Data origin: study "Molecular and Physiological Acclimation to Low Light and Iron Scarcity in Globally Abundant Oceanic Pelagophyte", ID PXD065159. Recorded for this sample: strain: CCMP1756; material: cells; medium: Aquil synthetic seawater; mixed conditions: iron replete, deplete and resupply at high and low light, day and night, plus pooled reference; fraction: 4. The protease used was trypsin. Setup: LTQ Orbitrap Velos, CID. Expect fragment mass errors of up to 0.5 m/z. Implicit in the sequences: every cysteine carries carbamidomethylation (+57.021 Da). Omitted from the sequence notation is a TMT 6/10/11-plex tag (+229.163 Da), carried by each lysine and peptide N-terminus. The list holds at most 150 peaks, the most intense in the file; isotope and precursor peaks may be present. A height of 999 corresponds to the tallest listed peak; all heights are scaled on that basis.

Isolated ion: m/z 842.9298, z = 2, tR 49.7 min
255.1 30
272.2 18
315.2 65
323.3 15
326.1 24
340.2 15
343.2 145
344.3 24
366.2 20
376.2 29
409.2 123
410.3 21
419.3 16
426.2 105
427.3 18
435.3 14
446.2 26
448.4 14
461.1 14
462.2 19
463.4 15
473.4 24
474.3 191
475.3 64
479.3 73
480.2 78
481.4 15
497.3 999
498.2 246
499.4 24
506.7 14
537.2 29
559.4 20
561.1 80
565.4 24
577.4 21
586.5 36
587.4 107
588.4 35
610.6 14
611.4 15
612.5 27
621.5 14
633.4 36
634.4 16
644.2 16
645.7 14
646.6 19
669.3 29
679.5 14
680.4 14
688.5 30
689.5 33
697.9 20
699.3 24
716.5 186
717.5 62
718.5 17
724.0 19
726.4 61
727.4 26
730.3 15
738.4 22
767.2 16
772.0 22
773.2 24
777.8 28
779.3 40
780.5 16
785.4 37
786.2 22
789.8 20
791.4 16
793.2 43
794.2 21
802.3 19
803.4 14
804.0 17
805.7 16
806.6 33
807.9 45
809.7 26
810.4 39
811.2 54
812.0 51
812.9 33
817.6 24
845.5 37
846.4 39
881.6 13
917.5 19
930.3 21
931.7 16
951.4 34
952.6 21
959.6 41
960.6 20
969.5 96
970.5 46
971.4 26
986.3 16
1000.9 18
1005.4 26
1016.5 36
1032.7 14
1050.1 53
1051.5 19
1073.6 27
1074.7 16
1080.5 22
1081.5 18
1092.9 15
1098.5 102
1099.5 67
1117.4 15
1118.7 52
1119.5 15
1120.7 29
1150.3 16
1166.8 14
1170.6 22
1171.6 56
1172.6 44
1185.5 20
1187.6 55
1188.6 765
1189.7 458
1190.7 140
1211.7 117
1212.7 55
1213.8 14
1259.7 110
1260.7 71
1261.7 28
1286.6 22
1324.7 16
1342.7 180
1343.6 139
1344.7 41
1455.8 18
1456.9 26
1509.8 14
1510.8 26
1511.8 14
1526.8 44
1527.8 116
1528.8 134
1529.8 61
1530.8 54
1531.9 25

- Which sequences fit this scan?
  - IMLEENGGDAPGPR, probability 0.99

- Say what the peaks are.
  a1 315.2, b1 343.2, y4-NH3 409.2, y4-NH3 isotope 410.3, y4 426.2, y4 isotope 427.3, b2 474.3, b2 isotope 475.3, y5 497.3, y5 isotope 498.2, b3 587.4, b3 isotope 588.4, y6 612.5, y7 669.3, a4 688.5, b4 716.5, b4 isotope 717.5, y8 726.4, y8 isotope 727.4, b5 845.5, y10-H2O 951.4, y10-H2O isotope 952.6, b6 959.6, b6 isotope 960.6, y10 969.5, y10 isotope 970.5, b7 1016.5, b8 1073.6, b8 isotope 1074.7, y11-H2O 1080.5, y11 1098.5, y11 isotope 1099.5, b9-H2O 1170.6, b9-NH3 1171.6, b9-NH3 isotope 1172.6, b9 1188.6, b9 isotope 1189.7, y12 1211.7, y12 isotope 1212.7, b10 1259.7, b10 isotope 1260.7, y13 1342.7, y13 isotope 1343.6, b13 1510.8, b13 isotope 1511.8

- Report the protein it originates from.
  Derlin (PCAL00307_LOCUS4562, A0A7S3ZP54), residues 318 to 331.

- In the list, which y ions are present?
  y4, y5, y6, y7, y8, y10, y11, y12 and y13.

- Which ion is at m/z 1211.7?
  m/z 1211.7 is labelled y12, which refers to the last 12 residues (LEENGGDAPGPR), charge 1+.

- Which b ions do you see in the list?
  b1, b2, b3, b4, b5, b6, b7, b8, b9, b10 and b13.